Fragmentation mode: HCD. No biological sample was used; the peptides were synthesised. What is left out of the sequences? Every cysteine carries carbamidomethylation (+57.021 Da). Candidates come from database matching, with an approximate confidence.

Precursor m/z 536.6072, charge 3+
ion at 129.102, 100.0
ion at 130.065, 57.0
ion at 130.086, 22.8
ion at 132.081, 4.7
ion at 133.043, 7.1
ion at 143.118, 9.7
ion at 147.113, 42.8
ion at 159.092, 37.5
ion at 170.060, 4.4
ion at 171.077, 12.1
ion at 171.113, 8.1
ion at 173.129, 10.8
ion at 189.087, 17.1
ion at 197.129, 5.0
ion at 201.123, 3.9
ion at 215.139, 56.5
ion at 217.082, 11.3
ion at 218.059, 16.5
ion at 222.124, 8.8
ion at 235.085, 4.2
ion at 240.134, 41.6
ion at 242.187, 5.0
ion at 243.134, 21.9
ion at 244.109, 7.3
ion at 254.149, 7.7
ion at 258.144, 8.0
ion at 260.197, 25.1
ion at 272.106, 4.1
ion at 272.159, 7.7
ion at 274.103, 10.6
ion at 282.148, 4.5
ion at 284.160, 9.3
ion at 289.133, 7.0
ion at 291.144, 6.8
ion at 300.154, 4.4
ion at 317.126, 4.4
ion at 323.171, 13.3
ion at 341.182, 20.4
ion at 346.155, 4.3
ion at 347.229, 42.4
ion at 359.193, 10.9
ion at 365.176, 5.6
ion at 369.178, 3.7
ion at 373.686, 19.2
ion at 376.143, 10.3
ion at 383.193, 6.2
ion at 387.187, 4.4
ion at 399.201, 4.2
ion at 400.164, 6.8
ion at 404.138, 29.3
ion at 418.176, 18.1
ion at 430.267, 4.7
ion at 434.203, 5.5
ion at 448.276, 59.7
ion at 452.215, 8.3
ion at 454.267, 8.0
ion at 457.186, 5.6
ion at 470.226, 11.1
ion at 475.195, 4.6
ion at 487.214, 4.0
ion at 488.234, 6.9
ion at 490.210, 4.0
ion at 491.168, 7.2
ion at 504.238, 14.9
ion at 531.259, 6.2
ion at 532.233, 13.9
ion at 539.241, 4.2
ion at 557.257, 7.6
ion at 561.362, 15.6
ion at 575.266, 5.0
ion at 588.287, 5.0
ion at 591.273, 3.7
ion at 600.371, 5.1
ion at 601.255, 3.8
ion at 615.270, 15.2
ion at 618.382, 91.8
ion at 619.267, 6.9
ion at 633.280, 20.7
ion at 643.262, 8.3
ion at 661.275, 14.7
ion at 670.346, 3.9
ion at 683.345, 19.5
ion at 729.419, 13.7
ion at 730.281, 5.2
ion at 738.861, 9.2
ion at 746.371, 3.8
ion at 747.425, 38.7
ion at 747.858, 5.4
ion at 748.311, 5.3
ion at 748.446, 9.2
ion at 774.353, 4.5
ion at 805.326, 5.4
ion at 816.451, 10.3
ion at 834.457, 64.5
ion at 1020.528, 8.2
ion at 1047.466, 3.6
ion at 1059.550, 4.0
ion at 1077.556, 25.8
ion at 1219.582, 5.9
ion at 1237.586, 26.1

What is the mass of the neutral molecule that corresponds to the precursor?
It is 1606.800 Da, since (m/z − 1.00728) × 3 gives that value.

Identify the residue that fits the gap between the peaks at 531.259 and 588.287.
A gap of 57.028 fits glycine (G), residue mass 57.021.

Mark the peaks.
y1 +K 147.113 | y2 +I 260.197 | y3 +S 347.229 | y4 +T 448.276 | y5 +L 561.362 | y6 +G 618.382 | y7 +E 747.425 | y8 +S 834.457 | y9 +W 1020.528 | y10 +G 1077.556 | y11 +C 1237.586 | y12++ +K 683.345 | b2 +IE 243.134 | b4 +KC 531.259 | b5 +G 588.287 | b6 +W 774.353 | b9 +SEG 1047.466 | y1-H2O 129.102 | y1-NH3 130.086 | y2-H2O 242.187 | y4-H2O 430.267 | y6-H2O 600.371 | y7-H2O 729.419 | y8-H2O 816.451 | y10-H2O 1059.550 | y11-H2O 1219.582 | y13-H2O++ 738.861 | a2 215.139 | int. GL-CO 143.118 | int. TS-H2O 171.077 | int. GL 171.113 | int. SI-CO 173.129 | int. TS 189.087 | int. SI 201.123 | int. SE 217.082 | int. CG 218.059 | int. EK-H2O 240.134 | int. GW 244.109 | int. GLT-H2O 254.149 | int. EK 258.144 | int. GLT 272.159 | int. SEG 274.103 | int. KC 289.133 | int. EGL 300.154 | int. KCG 346.155 | int. GLTS 359.193 | int. SEGL 387.187 | int. EKC-H2O 400.164 | int. CGW 404.138 | int. EKC 418.176 | int. EKCG 475.195 | int. CGWS 491.168 | int. KCGW 532.233 | imm(C(cam)) 133.043 | imm(W) 159.092

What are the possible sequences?
IEKCGWSEGLTSIK 99%

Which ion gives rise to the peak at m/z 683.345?
The identity of the m/z 683.345 peak is y12++: the last 12 residues (KCGWSEGLTSIK), charge 2+.

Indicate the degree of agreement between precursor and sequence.
Expected m/z 536.6081; deviation -1.7 ppm.